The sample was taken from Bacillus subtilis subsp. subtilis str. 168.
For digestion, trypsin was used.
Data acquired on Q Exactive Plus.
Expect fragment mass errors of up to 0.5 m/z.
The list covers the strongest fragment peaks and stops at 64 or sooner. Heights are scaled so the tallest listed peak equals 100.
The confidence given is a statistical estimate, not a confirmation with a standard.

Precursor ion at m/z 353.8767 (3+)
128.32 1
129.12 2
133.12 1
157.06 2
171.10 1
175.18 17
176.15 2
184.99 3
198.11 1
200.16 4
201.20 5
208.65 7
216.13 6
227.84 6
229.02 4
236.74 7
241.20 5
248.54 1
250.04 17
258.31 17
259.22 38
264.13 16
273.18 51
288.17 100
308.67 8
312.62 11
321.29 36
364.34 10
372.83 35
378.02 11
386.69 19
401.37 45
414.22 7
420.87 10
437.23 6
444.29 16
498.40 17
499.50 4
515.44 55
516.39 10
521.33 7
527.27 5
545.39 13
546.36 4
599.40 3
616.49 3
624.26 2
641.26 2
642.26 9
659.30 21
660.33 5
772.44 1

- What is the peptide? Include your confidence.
  #1 SKDITNILR: 99%

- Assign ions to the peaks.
  175.18,y1
201.20,y3^2
216.13,b2
258.31,y4^2
264.13,b5-18^2
273.18,b5^2
288.17,y2
308.67,y5^2
321.29,b6-18^2
378.02,b7-18^2
386.69,b7^2
401.37,y3
444.29,b4
498.40,y4-17
499.50,y4-17 M+1
515.44,y4
516.39,y4 M+1
545.39,b5
546.36,b5 M+1
599.40,y5-17
616.49,y5
659.30,b6
660.33,b6 M+1
772.44,b7